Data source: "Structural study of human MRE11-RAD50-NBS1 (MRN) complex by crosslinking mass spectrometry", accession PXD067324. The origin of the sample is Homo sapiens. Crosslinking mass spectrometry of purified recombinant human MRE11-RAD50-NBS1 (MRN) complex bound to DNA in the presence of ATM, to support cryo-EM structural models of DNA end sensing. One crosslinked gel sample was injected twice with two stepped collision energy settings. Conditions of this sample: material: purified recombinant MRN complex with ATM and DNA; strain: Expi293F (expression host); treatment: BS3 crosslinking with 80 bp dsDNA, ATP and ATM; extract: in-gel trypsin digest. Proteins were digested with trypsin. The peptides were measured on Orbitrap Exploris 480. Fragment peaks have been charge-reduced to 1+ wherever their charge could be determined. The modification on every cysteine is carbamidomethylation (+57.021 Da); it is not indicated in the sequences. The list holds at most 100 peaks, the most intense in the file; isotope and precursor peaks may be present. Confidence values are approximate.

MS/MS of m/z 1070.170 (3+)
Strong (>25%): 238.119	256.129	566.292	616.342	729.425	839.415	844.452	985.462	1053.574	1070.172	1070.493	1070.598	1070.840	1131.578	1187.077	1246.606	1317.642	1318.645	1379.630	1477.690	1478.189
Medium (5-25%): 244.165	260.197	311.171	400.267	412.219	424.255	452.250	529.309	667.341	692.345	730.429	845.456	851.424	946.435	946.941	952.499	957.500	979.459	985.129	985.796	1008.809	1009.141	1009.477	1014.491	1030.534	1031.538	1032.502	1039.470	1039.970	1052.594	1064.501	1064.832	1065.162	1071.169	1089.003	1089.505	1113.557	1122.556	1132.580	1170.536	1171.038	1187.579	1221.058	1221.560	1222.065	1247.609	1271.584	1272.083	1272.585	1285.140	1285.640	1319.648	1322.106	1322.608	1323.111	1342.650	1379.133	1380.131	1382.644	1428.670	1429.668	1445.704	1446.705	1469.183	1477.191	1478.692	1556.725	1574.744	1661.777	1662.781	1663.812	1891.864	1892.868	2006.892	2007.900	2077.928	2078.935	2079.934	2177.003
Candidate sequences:
1. PSAPVNTTTYVADTESEQADTWDLSERPK (confidence 99%)
Mods: none | Elemental formula: C137H210N36O53 | Intensity explained: 71% | Bonds covered: 25 of 28 | Source protein: Nibrin (NBN, O60934) | Neutral mass: 3207.488 Da | Specificity: one end was not made by the enzyme | Residues the ladder does not order: P1-S2, T14-E15, P28-K29
Fragment annotation: y2 +PK (244.17), y3 +R (400.27), y4 +E (529.31), y5 +S (616.34), y6 +L (729.43), y7 +D (844.45), y8 +W (1030.53), y10 +DT (1246.61), y12 +QA (1445.70), y13 +E (1574.74), y14 +S (1661.78), y16^2 +TE (946.44), y17 +D (2006.89), y18^2 +A (1039.47), y19 +V (2177.00), y19^2 (1089.00), y20^2 +Y (1170.54), y21^2 +T (1221.06), y22^2 +T (1271.58), y23^2 +T (1322.11), y24^2 +N (1379.13), y25^2 +V (1428.67), y26^2 +P (1477.19), y26^3 (985.13), y27^3 +A (1008.81), b3 +PSA (256.13), b5 +PV (452.25), b6 +N (566.29), b7 +T (667.34), b10 +TTY (1032.50), b11 +V (1131.58), b13 +AD (1317.64), b18 (1891.86), b20 +AD (2077.93), y13-18 (1556.73), b3-18 (238.12), b9-18 (851.42), b10-18 (1014.49), b11-18 (1113.56), a5 (424.26), parent^3 (1070.17), int. PVN (311.17), int. PVNT (412.22), y6 iso1 (730.43), y7 iso1 (845.46), y16^2 iso1 (946.94), y26^3 iso1 (985.46), y26^3 iso2 (985.80), y27^3 iso1 (1009.14), y27^3 iso2 (1009.48), y8 iso1 (1031.54), y18^2 iso1 (1039.97), y19^2 iso1 (1089.51), b11 iso1 (1132.58), y20^2 iso1 (1171.04), y21^2 iso1 (1221.56), y21^2 iso2 (1222.07), y10 iso1 (1247.61), y22^2 iso1 (1272.08), y22^2 iso2 (1272.59), b13 iso1 (1318.65), b13 iso2 (1319.65), y23^2 iso1 (1322.61), y23^2 iso2 (1323.11), y24^2 iso1 (1379.63), y24^2 iso2 (1380.13), y12 iso1 (1446.71), y26^2 iso1 (1477.69), y26^2 iso2 (1478.19), y26^2 iso3 (1478.69), y14 iso1 (1662.78), b18 iso1 (1892.87), y17 iso1 (2007.90), b20 iso1 (2078.94), b20 iso2 (2079.93)